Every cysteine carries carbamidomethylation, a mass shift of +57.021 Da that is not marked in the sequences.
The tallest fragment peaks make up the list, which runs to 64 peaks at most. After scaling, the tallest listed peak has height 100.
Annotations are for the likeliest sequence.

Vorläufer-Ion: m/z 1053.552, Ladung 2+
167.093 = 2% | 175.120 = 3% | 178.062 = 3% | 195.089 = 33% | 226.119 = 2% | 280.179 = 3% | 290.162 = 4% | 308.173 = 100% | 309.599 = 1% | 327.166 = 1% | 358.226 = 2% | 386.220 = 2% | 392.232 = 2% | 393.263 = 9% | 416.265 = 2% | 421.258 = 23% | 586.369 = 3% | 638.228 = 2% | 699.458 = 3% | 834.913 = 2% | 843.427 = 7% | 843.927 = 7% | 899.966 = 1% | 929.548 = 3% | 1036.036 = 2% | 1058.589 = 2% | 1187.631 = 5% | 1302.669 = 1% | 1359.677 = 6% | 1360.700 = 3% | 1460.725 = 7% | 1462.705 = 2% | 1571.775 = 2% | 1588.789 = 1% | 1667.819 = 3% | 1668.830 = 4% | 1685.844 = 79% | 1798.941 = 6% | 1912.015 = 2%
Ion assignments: 175.12 (y1 +R); 416.27 (y4 +AAV); 586.37 (y6 +GL); 699.46 (y7 +L); 929.55 (y9 +TE); 1058.59 (y10 +E); 1187.63 (y11 +E); 1302.67 (y12 +D); 1359.68 (y13 +G); 1460.73 (y14 +T); 1588.79 (y15 +Q); 1685.84 (y16 +P); 843.43 (y16^2); 1798.94 (y17 +I); 899.97 (y17^2); 1912.02 (y18 +L); 195.09 (b2 +GH); 308.17 (b3 +L); 421.26 (b4 +I); 1571.78 (y15-17); 1667.82 (y16-18); 1668.83 (y16-17); 834.91 (y16-17^2); 290.16 (b3-18); 167.09 (a2); 280.18 (a3); 393.26 (a4); 226.12 (PQ internal); 327.17 (PQT internal); 843.93 (y16^2 13C)
Proposed sequence: GHLIPQTGDEETELGLAAVR - 99%
Mods: none
Explained intensity: 94%
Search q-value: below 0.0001
Precursor neutral mass: 2105.089 Da

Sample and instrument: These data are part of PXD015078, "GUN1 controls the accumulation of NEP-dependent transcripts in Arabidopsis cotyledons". Sample origin: Arabidopsis thaliana. Digestion of the proteins employed trypsin. Measured on Q Exactive.